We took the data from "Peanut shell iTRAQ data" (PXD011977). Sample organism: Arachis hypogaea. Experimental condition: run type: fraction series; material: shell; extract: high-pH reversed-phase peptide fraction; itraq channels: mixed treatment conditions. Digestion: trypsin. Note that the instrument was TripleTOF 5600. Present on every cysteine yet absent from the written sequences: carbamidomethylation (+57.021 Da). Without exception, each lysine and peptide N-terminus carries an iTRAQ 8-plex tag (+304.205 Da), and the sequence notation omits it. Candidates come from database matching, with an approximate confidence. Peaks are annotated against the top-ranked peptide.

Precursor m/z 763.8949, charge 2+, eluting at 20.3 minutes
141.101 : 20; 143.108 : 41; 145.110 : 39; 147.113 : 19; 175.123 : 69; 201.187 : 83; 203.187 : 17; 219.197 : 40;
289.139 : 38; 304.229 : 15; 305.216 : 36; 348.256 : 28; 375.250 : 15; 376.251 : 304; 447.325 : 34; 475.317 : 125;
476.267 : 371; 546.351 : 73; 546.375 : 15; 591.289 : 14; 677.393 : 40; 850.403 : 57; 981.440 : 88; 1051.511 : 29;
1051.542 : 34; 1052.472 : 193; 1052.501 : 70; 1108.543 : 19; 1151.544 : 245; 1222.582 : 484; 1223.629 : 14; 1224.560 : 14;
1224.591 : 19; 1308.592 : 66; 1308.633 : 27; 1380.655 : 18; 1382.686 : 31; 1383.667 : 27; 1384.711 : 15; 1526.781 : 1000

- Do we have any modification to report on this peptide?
  Negative.

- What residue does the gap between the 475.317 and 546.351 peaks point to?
  The step is 71.034; alanine (A) has residue mass 71.037 and matches it.

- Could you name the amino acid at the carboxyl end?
  That is arginine (R).

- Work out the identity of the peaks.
  476.267 → y4
591.289 → y5 +D
850.403 → y8 +SAT
981.440 → y9 +M
1052.472 → y10 +A
1151.544 → y11 +V
376.251 → b1 +A
475.317 → b2 +V
546.351 → b3 +A
677.393 → b4 +M
1051.542 → b8
1108.543 → b9 +G
348.256 → a1
447.325 → a2
1526.781 → p

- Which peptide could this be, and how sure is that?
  {"AVAMSATDGLMR": "99%"}

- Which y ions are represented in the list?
  y4, y5, y8, y9, y10 and y11.

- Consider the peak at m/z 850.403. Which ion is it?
  For m/z 850.403, the assignment is y8: the last 8 residues (SATDGLMR), charge 1+.

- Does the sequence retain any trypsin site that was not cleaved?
  None present.